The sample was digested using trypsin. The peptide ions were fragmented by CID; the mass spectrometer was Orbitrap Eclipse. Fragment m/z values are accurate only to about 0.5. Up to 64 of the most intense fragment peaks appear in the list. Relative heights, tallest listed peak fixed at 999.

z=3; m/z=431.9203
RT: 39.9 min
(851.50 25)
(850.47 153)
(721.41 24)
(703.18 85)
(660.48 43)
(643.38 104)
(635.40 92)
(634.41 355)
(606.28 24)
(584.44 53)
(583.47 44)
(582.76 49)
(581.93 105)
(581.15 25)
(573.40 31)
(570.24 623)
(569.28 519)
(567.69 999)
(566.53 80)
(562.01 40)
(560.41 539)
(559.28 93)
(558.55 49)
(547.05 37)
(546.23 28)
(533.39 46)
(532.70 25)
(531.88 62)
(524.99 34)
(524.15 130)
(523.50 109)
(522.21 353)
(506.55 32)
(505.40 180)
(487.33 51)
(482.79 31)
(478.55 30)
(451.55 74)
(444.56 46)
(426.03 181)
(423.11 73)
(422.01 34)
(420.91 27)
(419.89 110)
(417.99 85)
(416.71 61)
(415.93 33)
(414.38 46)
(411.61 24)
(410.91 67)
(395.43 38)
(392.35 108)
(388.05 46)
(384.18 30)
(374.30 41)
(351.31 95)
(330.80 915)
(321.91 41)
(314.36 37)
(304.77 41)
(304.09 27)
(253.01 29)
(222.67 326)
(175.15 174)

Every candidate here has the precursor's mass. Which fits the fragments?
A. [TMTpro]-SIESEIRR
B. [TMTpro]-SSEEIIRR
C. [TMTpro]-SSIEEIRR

A: [TMTpro]-SIESEIRR. Count the b and y ions that match: 14 for A, 8 for B and 11 for C.

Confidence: very strong, 99%
Fragment ions: 175.15 y1; 222.67 y3++; 330.80 y5++; 392.35 b1; 395.43 y6++; 487.33 b2-H2O; 505.40 b2; 506.55 b2 13C; 560.41 b7++; 573.40 y4; 634.41 b3; 635.40 b3 13C; 643.38 y5-NH3; 660.48 y5; 721.41 b4; 850.47 b5; 851.50 b5 13C